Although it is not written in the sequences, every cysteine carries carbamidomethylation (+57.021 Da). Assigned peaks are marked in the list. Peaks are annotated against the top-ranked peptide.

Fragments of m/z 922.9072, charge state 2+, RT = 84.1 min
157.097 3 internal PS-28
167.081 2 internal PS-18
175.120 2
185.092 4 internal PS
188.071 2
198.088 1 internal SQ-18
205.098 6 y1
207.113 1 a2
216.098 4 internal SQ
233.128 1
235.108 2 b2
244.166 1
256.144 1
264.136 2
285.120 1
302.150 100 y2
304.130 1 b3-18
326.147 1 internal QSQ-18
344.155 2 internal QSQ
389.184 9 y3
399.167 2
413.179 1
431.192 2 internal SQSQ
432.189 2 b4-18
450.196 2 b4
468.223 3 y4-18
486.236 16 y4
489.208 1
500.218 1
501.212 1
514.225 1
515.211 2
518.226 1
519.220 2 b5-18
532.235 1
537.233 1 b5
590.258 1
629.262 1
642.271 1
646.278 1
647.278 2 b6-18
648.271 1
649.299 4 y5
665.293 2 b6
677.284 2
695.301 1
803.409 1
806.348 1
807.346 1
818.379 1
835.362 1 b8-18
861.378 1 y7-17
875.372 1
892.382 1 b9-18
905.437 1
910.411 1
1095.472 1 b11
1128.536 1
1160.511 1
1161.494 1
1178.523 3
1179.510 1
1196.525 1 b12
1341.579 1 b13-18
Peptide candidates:
- FSSQSQSTGGQTYPSPW | high, 99%
PTMs: none; Error: -0.8 ppm; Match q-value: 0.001; Peptide ends: one end was not made by the enzyme; Order not fixed by the main ion series: F1-S2, S3-Q4, S7-Q11

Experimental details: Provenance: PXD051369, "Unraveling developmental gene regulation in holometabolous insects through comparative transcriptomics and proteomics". The biological material was derived from Bombyx mori. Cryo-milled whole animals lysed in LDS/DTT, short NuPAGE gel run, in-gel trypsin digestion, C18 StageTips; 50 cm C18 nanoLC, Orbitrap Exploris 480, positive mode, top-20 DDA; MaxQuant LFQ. The digesting enzyme was trypsin. Mass spectrometer Orbitrap Exploris 480, fragmentation HCD.